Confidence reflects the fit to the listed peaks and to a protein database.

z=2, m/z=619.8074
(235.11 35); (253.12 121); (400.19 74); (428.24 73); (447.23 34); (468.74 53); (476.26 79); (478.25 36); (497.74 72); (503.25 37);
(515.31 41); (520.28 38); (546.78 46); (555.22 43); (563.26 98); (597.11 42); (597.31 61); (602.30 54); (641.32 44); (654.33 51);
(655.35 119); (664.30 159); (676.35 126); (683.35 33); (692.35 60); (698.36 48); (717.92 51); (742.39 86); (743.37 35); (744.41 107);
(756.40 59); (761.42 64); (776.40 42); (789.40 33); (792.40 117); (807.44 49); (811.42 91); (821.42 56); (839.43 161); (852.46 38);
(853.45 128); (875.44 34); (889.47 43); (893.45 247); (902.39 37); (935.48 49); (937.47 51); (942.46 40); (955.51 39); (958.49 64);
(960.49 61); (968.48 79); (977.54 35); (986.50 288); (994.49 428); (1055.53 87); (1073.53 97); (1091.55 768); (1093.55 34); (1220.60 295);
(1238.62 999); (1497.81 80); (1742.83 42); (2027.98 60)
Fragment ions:
y2 +PH: 253.12
y3 +F: 400.19
y4 +Y: 563.26
y5 +T: 664.30
y6 +K: 792.40
y7 +T: 893.45
y8 +T: 994.49
y8++: 497.74
y9 +P: 1091.55
b4: 447.23
b6 +KT: 676.35
b7 +Y: 839.43
b8 +F: 986.50
y2-H2O: 235.11
y7-H2O: 875.44
y9-H2O: 1073.53
b7-H2O: 821.42
b8-H2O: 968.48
a7: 811.42
a8: 958.49
prec: 1238.62
internal PTTKTY: 692.35
Suggested sequence: FPTTKTYFPH [0.99]
Modified residues: none; Calculated monoisotopic mass: 1237.6132 Da; Backbone bonds with an ion: 8 of 9; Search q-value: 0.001

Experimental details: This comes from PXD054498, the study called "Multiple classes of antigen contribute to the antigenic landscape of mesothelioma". Organism(s): Homo sapiens. Recorded for this sample: material: pleural effusion cells; clinical group: epithelioid malignant pleural mesothelioma; extract: HLA class I peptides (W6/32 immunoprecipitation). The peptides went into the measurement without being digested by a protease. These spectra were measured on Bruker Daltonics timsTOF series.